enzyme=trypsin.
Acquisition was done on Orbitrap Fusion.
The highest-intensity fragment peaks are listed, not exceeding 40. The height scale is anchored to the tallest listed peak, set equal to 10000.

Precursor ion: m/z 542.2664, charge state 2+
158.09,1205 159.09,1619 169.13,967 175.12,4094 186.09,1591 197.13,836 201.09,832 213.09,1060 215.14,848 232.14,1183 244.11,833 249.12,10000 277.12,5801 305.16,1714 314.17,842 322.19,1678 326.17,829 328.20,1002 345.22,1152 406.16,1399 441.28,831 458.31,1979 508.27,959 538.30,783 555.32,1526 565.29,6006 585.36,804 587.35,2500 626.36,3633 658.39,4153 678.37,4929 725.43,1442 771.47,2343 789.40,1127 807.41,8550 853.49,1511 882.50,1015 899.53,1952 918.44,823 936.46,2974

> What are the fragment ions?
175.12 y1+, 322.19 y2+, 508.27 y3+, 565.29 y4+, 678.37 y5+, 807.41 y6+, 936.46 y7+, 277.12 b2+, 406.16 b3+, 158.09 y1-NH3+, 305.16 y2-NH3+, 789.40 y6-H2O+, 918.44 y7-H2O+, 249.12 a2+, 244.11 int GW, 159.09 immonium W

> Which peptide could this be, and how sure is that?
FEELGWFR (confidence 99%)
Probably co-isolated: KGAALNAVQIAELLGR, charge 3, m/z 541.99; its peaks: 232.14 y2+, 328.20 b4+, 345.22 y3+, 441.28 b5+, 458.31 y4+, 555.32 b6+, 587.35 y5+, 626.36 b7+, 658.39 y6+, 725.43 b8+, 771.47 y7+, 853.49 b9+, 899.53 y8+